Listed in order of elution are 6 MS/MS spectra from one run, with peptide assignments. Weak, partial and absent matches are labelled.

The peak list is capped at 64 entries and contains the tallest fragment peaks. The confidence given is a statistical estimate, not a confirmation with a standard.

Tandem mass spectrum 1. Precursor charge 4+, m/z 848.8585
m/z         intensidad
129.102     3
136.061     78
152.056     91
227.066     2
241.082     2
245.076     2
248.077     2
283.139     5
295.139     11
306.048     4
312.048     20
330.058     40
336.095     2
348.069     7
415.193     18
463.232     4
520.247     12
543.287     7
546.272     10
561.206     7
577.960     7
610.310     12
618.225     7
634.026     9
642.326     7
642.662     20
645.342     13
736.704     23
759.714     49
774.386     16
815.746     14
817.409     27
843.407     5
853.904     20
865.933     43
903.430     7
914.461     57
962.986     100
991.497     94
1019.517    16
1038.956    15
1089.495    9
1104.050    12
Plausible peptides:
1. FRNQVEEDAEDS(ph)GEADDEEKPEIHKPGQN: highly likely
Calculated monoisotopic mass: 3391.4114 Da
Share of listed intensity explained: 15%
Observed mass: 3391.405 Da
Annotation: y4 (415.193) | y5 (543.287) | b4 (546.272) | b5 (645.342) | b6 (774.386) | y15++ (853.904) | b7 (903.430) | y9 (1019.517) | y19-H3PO4++ (1038.956) | b9 (1089.495)

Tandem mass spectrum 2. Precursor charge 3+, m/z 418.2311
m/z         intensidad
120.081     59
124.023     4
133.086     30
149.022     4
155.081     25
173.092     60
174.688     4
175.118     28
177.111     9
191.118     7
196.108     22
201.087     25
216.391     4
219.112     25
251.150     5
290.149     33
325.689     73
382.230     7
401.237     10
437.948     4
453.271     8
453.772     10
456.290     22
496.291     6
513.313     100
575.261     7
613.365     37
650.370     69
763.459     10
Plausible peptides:
1. AEFAALHGPALR: almost certain
Calculated monoisotopic mass: 1251.6724 Da
Share of listed intensity explained: 80%
Observed mass: 1251.671 Da
Annotation: Imm-F (120.081) | int GP (155.081) | a2 (173.092) | y1 (175.118) | int FA-CO (191.118) | b2 (201.087) | int FA (219.112) | int LH (251.150) | int FAA (290.149) | y6++ (325.689) | y7++ (382.230) | y9++ (453.271) | y4 (456.290) | y5-NH3 (496.291) | y5 (513.313) | y6 (650.370) | y7 (763.459)

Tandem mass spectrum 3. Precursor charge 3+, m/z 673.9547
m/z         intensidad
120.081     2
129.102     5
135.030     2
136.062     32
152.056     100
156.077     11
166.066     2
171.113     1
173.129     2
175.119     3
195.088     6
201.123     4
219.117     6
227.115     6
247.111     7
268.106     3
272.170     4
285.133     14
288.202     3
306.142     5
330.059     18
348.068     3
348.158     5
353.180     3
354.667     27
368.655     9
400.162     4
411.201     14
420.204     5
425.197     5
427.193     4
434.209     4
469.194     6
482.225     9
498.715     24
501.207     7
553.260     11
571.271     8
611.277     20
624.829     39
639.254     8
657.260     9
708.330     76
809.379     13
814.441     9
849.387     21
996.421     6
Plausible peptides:
1. FHDTSS(ph)PLM(ox)VTPPSAEAH: more likely than not
2. FHDTS(ph)SPLM(ox)VTPPSAEAH: less likely
Observed mass: 2018.842 Da
Annotation for the first candidate: Imm-F (120.081) | y1 (156.077) | y2 (227.115) | b2 (285.133) | y6++ (306.142) | int M(ox)VT (348.158) | int PPSA (353.180) | y7++ (354.667) | b3 (400.162) | y4 (427.193) | int PPSAE (482.225) | b4 (501.207) | int PPSAEA (553.260) | y6 (611.277) | b6-H3PO4 (657.260) | y7 (708.330) | y8 (809.379)

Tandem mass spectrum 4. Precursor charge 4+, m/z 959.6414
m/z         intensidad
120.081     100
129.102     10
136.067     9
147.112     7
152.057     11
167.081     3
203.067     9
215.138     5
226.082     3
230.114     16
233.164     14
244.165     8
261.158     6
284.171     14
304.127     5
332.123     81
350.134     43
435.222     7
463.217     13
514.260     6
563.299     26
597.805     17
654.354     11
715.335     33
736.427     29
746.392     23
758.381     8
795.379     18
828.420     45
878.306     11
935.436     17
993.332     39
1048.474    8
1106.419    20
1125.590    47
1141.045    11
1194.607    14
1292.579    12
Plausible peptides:
1. DSFIENS(ph)SSNC(cam)TSGSSKPNS(ph)PSIS(ph)PSILSNTEHK: less likely
2. DSFIENSS(ph)SNC(cam)TSGSSKPNS(ph)PSIS(ph)PSILSNTEHK: less likely
3. DSFIENSSS(ph)NC(cam)TSGSSKPNS(ph)PSIS(ph)PSILSNTEHK: less likely
4. DSFIENSSSNC(cam)TS(ph)GSSKPNS(ph)PSIS(ph)PSILSNTEHK: less likely
Observed mass: 3834.536 Da
Annotation for the first candidate: Imm-F (120.081) | y1-H2O (129.102) | y1 (147.112) | b2 (203.067) | int FI-CO (233.164) | int FI (261.158) | y2 (284.171) | b3-H2O (332.123) | b3 (350.134) | a4 (435.222) | b4 (463.217) | y4 (514.260) | y10++ (563.299) | y11-H3PO4++ (597.805) | y12-H3PO4++ (654.354) | y6 (715.335) | y14-H3PO4++ (746.392) | y14++ (795.379) | y7 (828.420) | y17-H3PO4++ (935.436) | y18++ (1048.474) | y10 (1125.590) | y11-H3PO4 (1194.607) | y11 (1292.579)

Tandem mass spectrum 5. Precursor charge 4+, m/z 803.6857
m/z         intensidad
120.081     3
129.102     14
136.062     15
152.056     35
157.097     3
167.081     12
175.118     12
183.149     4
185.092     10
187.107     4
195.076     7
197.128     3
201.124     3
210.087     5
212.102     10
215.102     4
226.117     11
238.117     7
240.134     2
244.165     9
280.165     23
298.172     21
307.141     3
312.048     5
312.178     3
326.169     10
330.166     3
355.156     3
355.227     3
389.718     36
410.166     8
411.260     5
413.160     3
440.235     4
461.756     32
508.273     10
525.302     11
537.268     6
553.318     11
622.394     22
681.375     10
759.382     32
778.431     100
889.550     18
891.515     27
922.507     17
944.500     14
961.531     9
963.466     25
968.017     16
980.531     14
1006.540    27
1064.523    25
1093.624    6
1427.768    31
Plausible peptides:
1. PSLLNPTGSILVSS(ph)PLKPNPLDLPQLQHR: more likely than not
2. PSLLNPTGSILVS(ph)SPLKPNPLDLPQLQHR: less likely
Observed mass: 3210.714 Da
Annotation for the first candidate: a2 (157.097) | b2-H2O (167.081) | y1 (175.118) | b2 (185.092) | int VS (187.107) | int SL (201.124) | int NP (212.102) | int PQ (226.117) | b3-H2O (280.165) | b3 (298.172) | y2 (312.178) | int PLD (326.169) | y6++ (389.718) | b4 (411.260) | y3 (440.235) | b5-NH3 (508.273) | b5 (525.302) | int PNPLD (537.268) | y4 (553.318) | y5 (681.375) | y6 (778.431) | y7 (891.515) | y17-H3PO4++ (961.531) | b10 (980.531) | y8 (1006.540) | b11 (1093.624) | y12 (1427.768)

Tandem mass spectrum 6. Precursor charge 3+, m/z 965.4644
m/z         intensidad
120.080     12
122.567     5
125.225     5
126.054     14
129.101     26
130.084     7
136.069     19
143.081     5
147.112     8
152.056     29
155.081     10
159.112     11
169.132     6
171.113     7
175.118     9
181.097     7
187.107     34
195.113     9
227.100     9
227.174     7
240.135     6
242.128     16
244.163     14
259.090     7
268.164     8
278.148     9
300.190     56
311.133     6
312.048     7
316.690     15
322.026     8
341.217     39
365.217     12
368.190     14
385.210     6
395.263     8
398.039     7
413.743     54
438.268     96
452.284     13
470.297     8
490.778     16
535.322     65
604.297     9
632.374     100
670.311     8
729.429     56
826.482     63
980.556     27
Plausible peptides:
1. SVLLGVDLGSMDEEEEIAT(ph)PPPPPPPK: highly likely
Calculated monoisotopic mass: 2893.3708 Da
Share of listed intensity explained: 78%
Observed mass: 2893.371 Da
Annotation: y1-H2O (129.101) | y1-NH3 (130.084) | y1 (147.112) | a2 (159.112) | y3++ (171.113) | b2 (187.107) | int PP (195.113) | int LL (227.174) | y2 (244.163) | int EE (259.090) | y5++ (268.164) | b3 (300.190) | y6++ (316.690) | y3 (341.217) | y7++ (365.217) | int LGVD (385.210) | b4-H2O (395.263) | y8++ (413.743) | y4 (438.268) | b5-H2O (452.284) | b5 (470.297) | y10-H3PO4++ (490.778) | y5 (535.322) | y6 (632.374) | y7 (729.429) | y8 (826.482) | y10-H3PO4 (980.556)

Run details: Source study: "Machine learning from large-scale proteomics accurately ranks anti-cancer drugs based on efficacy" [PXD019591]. The sample was obtained from Homo sapiens. Sample conditions: material: cancer cell line. Enzymatic digestion was performed using trypsin. What were the spectra measured on? Q Exactive Plus.